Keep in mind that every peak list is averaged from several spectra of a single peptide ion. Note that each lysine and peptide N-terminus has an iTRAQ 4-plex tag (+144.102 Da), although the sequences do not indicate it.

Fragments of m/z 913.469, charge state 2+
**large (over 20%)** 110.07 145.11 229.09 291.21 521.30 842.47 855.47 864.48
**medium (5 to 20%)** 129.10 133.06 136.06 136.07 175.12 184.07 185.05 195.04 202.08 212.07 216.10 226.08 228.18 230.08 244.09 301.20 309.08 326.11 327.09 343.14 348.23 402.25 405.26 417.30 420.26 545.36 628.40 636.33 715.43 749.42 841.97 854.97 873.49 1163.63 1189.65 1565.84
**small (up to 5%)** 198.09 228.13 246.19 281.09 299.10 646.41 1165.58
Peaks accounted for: 291.21 y1, 420.26 y2, 521.30 y3, 636.33 y4, 749.42 y5, 417.30 b1, 545.36 b2, 646.41 b3, 402.25 y2-H2O, 628.40 b3-H2O, 715.43 b4-H3PO4, 864.48 prec-H3PO4(2+), 136.07 Y immonium, 145.11 cleaved tag
Best match: KQTS[+79.9663]TYIDTEK
Conf.: 0.65
Next best: KQT[+79.9663]STYIDTEK (prob. 0.15); KQTST[+79.9663]YIDTEK (prob. 0.15)
The fragments leave the site open.
Protein: Cytoadherence-linked asexual protein 3.1 (CLAG3.1, O77310)

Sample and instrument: Taxonomy: Plasmodium falciparum. The technique used to fragment the peptides was HCD.